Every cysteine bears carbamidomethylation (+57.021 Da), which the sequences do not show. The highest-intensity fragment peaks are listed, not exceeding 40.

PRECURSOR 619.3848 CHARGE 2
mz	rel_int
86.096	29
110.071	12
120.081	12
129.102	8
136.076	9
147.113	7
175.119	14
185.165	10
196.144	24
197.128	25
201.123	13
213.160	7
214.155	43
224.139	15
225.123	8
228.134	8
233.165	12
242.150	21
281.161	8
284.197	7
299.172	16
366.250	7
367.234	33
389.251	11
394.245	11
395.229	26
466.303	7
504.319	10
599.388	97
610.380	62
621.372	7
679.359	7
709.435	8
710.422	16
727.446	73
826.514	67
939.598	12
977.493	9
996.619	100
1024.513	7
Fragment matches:
| m/z | ion |
|---|---|
| 175.119 | y1 |
| 389.251 | y3 |
| 599.388 | y5 |
| 727.446 | y6 |
| 826.514 | y7 |
| 939.598 | y8 |
| 996.619 | y9 |
| 242.150 | b2 |
| 299.172 | b3 |
| 709.435 | y6-18 |
| 710.422 | y6-17 |
| 224.139 | b2-18 |
| 225.123 | b2-17 |
| 281.161 | b3-18 |
| 394.245 | b4-18 |
| 395.229 | b4-17 |
| 621.372 | b6-18 |
| 214.155 | a2 |
| 610.380 | precursor-18^2+ |
| 185.165 | internal LV-28 |
| 213.160 | internal LV |
| 228.134 | internal VQ |
| 284.197 | internal LGL |
| 86.096 | imm(L/I) |
Interpretation: QLGLVQPITLR
Confidence: high, 99%
Modifications: none
Molecular formula: C56H100N16O15
Monoisotopic mass: 1236.7554 Da
Intensity explained: 77%
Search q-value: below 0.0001
Observed mass: 1236.755 Da

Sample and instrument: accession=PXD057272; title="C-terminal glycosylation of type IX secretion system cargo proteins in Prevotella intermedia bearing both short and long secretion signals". The biological source of the sample is Prevotella intermedia ATCC 25611 = DSM 20706. Digest: trypsin. Instrument | Orbitrap Fusion Lumos.